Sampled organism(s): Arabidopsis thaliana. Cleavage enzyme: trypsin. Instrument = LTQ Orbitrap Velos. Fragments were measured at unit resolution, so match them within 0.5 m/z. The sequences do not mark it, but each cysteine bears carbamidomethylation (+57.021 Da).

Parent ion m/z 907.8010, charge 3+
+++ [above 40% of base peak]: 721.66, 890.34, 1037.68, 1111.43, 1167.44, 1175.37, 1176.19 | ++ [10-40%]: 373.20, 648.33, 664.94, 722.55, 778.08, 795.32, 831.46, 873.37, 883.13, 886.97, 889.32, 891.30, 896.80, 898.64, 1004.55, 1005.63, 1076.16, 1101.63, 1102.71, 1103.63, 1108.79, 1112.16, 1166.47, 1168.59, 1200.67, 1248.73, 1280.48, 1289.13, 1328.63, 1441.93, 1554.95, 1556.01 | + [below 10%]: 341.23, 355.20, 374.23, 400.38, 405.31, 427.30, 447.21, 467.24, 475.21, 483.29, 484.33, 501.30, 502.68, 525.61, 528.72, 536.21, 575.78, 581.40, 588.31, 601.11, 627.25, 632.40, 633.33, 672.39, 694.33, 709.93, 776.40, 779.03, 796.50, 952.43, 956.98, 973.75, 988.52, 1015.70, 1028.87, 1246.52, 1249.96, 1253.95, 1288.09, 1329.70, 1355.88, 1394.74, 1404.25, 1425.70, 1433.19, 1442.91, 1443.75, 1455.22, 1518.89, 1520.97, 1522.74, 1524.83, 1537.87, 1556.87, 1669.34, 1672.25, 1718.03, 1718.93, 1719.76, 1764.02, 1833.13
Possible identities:
1) (-17.03)-QTYVLDKNGVVQLIYNNQFQPEK (0.99)
Error: +0.1 ppm | Intensity explained: 58% | Cleavages seen: 16 of 22 | Order not fixed by the main ion series: Q1-V4, D6-K7, G9-V10, P21-E22
Labelled peaks: 1175.37: b20 2+ | 721.66: b13 2+ | 890.34: y7 | 1167.44: y9 | 1111.43: b19 2+ | 1037.68: b18 2+ | 373.20: y3 | 778.08: b14 2+ | 1004.55: y8 | 1556.01: b14 13C | 1554.95: b14 | 1101.63: b10 | 891.30: y7 13C | 889.32: y15 2+ | 1168.59: y9 13C | 1200.67: b11 | 873.37: y7-NH3 | 664.94: b12 2+ | 831.46: b7 | 1441.93: b13 | 648.33: y5 | 1005.63: y8 13C | 1328.63: b12 | 776.40: y6 | 1288.09: b22 2+ | 973.75: b17 2+ | 374.23: y3 13C | 1329.70: b12 13C | 475.21: b4 | 601.11: b11 2+ | 588.31: b5 | 1718.93: b15 13C | 1718.03: b15 | 1442.91: b13 13C | 501.30: y4 | 484.33: y4-NH3 | 1537.87: b14-NH3 | 483.29: y4-H2O | 355.20: y3-H2O